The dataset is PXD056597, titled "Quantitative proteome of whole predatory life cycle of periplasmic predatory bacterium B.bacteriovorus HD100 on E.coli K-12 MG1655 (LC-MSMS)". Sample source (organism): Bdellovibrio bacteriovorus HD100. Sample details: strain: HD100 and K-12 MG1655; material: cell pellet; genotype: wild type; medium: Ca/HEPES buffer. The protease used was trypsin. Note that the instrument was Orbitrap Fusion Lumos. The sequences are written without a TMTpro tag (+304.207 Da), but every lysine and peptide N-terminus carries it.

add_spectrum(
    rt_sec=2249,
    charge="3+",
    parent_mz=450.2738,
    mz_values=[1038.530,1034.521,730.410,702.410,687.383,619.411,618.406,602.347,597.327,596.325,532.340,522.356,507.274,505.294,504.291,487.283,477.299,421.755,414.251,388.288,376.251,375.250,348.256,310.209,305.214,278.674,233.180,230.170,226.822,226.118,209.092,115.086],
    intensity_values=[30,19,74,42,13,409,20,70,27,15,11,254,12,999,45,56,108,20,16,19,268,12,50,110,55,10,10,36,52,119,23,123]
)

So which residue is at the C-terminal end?
K, lysine.

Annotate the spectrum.
y2 +AK 522.356 | y3 +P 619.411 | y3^2 310.209 | y6^2 +EPQ 487.283 | b1 +A 376.251 | b2 +E 505.294 | b3 +P 602.347 | b4 +Q 730.410 | y5-NH3^2 414.251 | a1 348.256 | a2 477.299 | a4 702.410 | int PQ 226.118 | whole tag 305.214

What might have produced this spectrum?
AEPQPAK (very likely, 95%)

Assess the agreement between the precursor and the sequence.
The calculated m/z equals 450.2742; accordingly, the error equals -0.9 ppm.

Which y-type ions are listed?
y2, y3 and y6.